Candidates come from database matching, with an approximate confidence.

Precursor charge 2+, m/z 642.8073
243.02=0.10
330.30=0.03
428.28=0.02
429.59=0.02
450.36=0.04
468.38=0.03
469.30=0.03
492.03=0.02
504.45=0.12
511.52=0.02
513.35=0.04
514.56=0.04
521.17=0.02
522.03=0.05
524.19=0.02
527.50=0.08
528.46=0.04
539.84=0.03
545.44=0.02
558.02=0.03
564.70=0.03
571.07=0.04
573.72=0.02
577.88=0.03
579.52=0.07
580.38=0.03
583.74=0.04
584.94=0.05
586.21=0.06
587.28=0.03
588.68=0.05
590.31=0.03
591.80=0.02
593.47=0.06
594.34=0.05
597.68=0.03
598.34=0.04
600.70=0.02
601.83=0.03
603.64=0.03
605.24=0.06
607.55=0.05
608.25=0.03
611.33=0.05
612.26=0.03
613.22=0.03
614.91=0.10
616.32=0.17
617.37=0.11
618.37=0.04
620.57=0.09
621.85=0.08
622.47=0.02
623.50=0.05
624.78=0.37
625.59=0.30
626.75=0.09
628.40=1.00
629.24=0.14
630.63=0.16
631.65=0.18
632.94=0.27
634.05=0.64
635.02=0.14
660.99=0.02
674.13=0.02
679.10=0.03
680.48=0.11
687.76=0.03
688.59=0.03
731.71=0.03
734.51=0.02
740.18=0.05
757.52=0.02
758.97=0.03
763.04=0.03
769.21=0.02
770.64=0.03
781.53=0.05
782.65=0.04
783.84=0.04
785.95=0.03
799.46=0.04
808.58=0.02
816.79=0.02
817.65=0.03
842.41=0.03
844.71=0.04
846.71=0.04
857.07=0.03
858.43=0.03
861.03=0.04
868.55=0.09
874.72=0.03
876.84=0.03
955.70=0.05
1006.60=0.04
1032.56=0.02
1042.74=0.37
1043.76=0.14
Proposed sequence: IESSSTTEFQR, probability 0.99
PTMs: none
Calculated monoisotopic mass: 1283.5994 Da
Error: +0.5 ppm
Share of listed intensity explained: 24%
Backbone bonds with an ion: 7 of 10
Measured neutral mass: 1283.600 Da
Residues the ladder does not order: I1-E2, F9-R11
Interpreted peaks:
450.36  y3
579.52  y4
680.48  y5
781.53  y6
868.55  y7
1042.74  y9
243.02  b2
330.30  b3
504.45  b5
634.05  p-H2O++
580.38  y4 M+1
1043.76  y9 M+1

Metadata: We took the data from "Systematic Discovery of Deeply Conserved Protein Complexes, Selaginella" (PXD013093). Species sampled: Selaginella moellendorffii. The digest was prepared with trypsin. The mass spectrometer used for acquisition was Orbitrap Fusion Lumos. The fragment scans are low resolution (about ±0.5 m/z).